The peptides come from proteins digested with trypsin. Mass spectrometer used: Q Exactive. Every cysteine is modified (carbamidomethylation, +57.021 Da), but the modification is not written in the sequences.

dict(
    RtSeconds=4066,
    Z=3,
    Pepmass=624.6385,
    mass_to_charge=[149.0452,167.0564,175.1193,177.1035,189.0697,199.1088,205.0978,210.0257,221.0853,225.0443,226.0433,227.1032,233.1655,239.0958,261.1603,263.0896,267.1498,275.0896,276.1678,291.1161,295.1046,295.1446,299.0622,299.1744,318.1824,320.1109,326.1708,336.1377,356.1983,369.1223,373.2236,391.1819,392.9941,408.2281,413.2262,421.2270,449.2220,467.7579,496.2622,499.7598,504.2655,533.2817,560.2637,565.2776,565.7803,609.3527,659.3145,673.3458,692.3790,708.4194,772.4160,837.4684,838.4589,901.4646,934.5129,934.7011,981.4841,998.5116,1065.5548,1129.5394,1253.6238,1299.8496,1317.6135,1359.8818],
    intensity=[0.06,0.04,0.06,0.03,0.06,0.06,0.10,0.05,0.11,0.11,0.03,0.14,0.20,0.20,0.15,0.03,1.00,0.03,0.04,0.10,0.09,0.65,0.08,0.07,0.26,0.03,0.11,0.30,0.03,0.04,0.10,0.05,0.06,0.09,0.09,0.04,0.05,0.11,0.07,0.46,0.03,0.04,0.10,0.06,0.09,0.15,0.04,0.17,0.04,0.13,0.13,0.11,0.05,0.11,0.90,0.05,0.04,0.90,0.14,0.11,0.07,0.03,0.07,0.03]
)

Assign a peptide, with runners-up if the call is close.
#1 FFLFGMMPEVIM(+15.99)HTR [near certain]

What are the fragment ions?
175.1193 -> y1; 177.1035 -> internal-FG-28; 189.0697 -> internal-GM; 199.1088 -> internal-PE-28; 205.0978 -> internal-FG; 227.1032 -> internal-PE; 233.1655 -> internal-FL-28; 261.1603 -> internal-FL; 263.0896 -> internal-MM; 267.1498 -> a2; 276.1678 -> y2; 295.1446 -> b2; 318.1824 -> internal-LFG; 320.1109 -> internal-GMM; 326.1708 -> internal-PEV; 336.1377 -> internal-FGM; 408.2281 -> b3; 413.2262 -> y3; 449.2220 -> internal-LFGM; 467.7579 -> y8-64(2+); 496.2622 -> y4-64; 499.7598 -> y8(2+); 533.2817 -> y9-64(2+); 560.2637 -> y4; 565.2776 -> y9(2+); 659.3145 -> y11(2+); 673.3458 -> y5; 708.4194 -> y6-64; 772.4160 -> y6; 901.4646 -> y7; 934.5129 -> y8-64; 981.4841 -> y8-17; 998.5116 -> y8; 1065.5548 -> y9-64; 1129.5394 -> y9; 1317.6135 -> y11

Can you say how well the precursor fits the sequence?
We calculate m/z 624.6384, so the error is +0.2 ppm.